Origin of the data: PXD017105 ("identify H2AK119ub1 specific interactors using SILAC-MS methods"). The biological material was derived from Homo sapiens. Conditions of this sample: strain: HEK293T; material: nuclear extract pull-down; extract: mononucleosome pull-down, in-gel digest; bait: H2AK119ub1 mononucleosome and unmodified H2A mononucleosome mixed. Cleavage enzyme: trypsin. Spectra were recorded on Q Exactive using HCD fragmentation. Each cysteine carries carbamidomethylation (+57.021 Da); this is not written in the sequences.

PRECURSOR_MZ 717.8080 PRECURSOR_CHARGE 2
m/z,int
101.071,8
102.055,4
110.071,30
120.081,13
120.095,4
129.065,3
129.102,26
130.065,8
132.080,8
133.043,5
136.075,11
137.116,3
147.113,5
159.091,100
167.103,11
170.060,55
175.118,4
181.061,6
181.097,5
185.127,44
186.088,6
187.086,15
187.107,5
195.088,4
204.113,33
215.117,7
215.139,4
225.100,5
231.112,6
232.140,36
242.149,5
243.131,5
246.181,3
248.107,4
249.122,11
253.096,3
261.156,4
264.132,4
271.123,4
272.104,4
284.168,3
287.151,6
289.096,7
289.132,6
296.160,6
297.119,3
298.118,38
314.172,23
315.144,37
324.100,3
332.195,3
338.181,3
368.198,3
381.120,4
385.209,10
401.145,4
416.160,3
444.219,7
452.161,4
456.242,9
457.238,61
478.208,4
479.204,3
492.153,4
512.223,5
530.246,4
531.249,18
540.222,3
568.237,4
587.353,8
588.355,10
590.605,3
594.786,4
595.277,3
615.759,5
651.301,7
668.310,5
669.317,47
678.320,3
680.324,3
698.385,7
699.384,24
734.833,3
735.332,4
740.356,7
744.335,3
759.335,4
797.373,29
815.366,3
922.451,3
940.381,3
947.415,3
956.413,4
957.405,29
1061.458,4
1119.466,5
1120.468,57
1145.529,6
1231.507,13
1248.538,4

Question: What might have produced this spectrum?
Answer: {"WQYCGAPDGSQR(+10.01)": "99%"}

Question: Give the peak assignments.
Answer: 185.13 = y1, 457.24 = y4, 669.32 = y6, 740.36 = y7, 797.37 = y8, 957.41 = y9, 479.20 = y9²⁺, 1120.47 = y10, 1248.54 = y11, 315.14 = b2, 478.21 = b3, 296.16 = y2-NH3, 651.30 = y6-H2O, 940.38 = y9-NH3, 1231.51 = y11-NH3, 615.76 = y11-H2O²⁺, 298.12 = b2-NH3, 287.15 = a2, 129.07 = internal-GA, 289.10 = internal-CGA, 324.10 = internal-YC, 381.12 = internal-YCG, 452.16 = internal-QYC, 101.07 = Imm-Q, 133.04 = Imm-C(cam), 136.08 = Imm-Y, 159.09 = Imm-W

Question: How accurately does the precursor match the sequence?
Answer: With a calculated m/z of 717.8084, the error comes to -0.5 ppm.

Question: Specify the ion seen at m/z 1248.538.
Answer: It is y11 at m/z 1248.538: the last 11 residues (QYCGAPDGSQR), charge 1+.

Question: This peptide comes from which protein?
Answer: DNA-directed RNA polymerase I subunit RPA49 (POLR1E, Q9GZS1), residues 11 to 22.

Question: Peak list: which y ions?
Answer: y1, y4, y6, y7, y8, y9, y10 and y11.